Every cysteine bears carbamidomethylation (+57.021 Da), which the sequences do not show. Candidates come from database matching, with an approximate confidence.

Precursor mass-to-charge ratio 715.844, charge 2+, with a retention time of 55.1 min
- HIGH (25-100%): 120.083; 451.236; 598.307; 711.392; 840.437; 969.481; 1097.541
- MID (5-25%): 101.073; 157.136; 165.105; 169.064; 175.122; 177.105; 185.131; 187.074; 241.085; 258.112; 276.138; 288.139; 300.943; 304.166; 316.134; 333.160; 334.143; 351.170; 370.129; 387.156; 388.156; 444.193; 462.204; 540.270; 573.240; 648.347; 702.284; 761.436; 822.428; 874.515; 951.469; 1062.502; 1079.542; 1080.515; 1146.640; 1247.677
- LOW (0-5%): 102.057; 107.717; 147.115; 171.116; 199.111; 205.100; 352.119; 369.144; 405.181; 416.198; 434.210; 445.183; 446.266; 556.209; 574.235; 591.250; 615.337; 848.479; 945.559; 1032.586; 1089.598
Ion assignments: 101.073 [Q immonium], 102.057 [a1], 120.083 [F immonium], 169.064 [b2-H2O], 175.122 [y1], 177.105 [int. GF-CO], 187.074 [b2], 205.100 [int. GF], 258.112 [int. QE], 276.138 [int. FQ], 304.166 [y2], 316.134 [b3-H2O], 333.160 [int. GFQ], 334.143 [b3], 369.144 [int. QEE-H2O], 387.156 [int. QEE], 405.181 [int. FQE], 434.210 [y3-NH3], 444.193 [b4-H2O], 451.236 [y3], 462.204 [b4], 540.270 [y8-H2O++], 573.240 [b5-H2O], 591.250 [b5], 598.307 [y4], 702.284 [b6-H2O], 711.392 [y5], 822.428 [y6-H2O], 840.437 [y6], 951.469 [y7-H2O], 969.481 [y7], 1080.515 [y8-NH3], 1097.541 [y8]
First choice: EGFQEEIFFER (very high)
Explained intensity: 78%
Cleavages seen: 9 of 10
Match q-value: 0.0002
Taxon: Brochothrix thermosphacta
Residues the ladder does not order: E1-G2

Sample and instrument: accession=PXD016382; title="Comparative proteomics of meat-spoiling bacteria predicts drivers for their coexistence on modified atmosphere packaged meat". Sample conditions: material: bacterial cells; medium: meat simulation medium; time: exponential growth phase. Protein cleavage by trypsin. Acquisition details: instrument Q Exactive HF-X, fragmentation HCD.